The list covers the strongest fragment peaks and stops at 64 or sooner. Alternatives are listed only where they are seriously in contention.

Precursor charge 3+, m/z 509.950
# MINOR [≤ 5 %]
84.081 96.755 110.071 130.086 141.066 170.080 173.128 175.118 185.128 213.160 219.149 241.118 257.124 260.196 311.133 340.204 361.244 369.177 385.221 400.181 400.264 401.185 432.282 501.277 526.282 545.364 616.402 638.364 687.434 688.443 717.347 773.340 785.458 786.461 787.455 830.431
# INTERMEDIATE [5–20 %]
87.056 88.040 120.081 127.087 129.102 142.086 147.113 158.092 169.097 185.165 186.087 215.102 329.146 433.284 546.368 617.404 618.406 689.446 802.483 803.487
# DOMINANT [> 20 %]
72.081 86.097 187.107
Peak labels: 175.118: y1, 400.264: y3, 717.347: y6, 830.431: y7, 213.160: b2, 158.092: y1-NH3, 185.165: a2, 72.081: immonium V, 84.081: immonium K-NH3, 86.097: immonium L/I, 88.040: immonium D
Call: IVVDGTLISDDPKR, good
Modifications: none
Molecular formula: C66H114N18O23
Matched intensity: 25%
Cleavages seen: 5 of 13
Observed mass: 1526.828 Da
Residues whose order the peaks leave open: I1-V2, V3-L7, S9-D11, P12-K13

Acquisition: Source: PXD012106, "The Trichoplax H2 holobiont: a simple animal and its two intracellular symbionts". organism=Trichoplax sp. H2. Recorded for this sample: material: whole animals. Peptides were generated by digestion with trypsin. Setup: Q Exactive, HCD.